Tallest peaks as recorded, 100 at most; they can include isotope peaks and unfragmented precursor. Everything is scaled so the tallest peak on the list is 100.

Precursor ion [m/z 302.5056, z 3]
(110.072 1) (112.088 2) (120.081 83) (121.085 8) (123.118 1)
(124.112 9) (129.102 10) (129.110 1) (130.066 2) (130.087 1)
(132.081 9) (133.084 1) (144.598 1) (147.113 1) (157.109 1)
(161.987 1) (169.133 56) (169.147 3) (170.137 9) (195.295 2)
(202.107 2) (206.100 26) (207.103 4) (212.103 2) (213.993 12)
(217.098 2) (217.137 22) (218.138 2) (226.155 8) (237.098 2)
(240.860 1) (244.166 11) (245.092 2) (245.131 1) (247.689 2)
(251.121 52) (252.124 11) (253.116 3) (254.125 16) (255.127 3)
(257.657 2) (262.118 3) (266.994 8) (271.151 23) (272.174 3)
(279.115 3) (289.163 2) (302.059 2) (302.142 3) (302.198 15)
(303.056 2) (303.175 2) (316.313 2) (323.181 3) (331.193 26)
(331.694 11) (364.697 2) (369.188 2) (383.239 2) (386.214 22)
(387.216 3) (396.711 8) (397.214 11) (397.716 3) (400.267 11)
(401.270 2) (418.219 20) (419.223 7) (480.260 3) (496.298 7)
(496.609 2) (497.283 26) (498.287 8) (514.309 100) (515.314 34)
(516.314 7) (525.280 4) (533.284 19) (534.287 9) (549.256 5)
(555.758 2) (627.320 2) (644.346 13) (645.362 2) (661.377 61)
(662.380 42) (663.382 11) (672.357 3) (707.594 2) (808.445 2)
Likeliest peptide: IMFNRPK - almost certain, 99%
Modified residues: none
Chemical formula: C41H68N12O9S
Monoisotopic mass: 904.4953 Da
Bonds covered: 6 of 6
Taxon: Homo sapiens
Observed mass: 904.495 Da
Residues the ladder does not order: none
Peak annotations: 514.309 [y4]; 120.081 [imm F]; 661.377 [y5]; 251.121 [int MF-CO]; 662.380 [y5 13C]; 515.314 [y4 13C]; 331.193 [y5++]; 497.283 [y4-NH3]; 271.151 [int NR]; 217.137 [a2]; 418.219 [int FNR]; 663.382 [y5 13C2]; 244.166 [y2]; 400.267 [y3]; 252.124 [int MF-CO 13C]; 331.694 [y5++ 13C]; 129.102 [y1-H2O]; 121.085 [imm F 13C]; 498.287 [y4-NH3 13C]; 226.155 [y2-H2O]; 396.711 [y6++]; 496.298 [y4-H2O]; 419.223 [int FNR 13C]; 516.314 [y4 13C2]; 549.256 [int MFNR]; 279.115 [int MF]; 262.118 [int FN]; 218.138 [a2 13C]; 401.270 [y3 13C]; 257.657 [y4++]; 383.239 [y3-NH3]; 112.088 [imm R-NH3]; 147.113 [y1]; 245.131 [b2]; 130.087 [y1-NH3]

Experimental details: Sample species: Homo sapiens. Proteins were subjected to digestion with trypsin. Tandem mass spectra were obtained by HCD.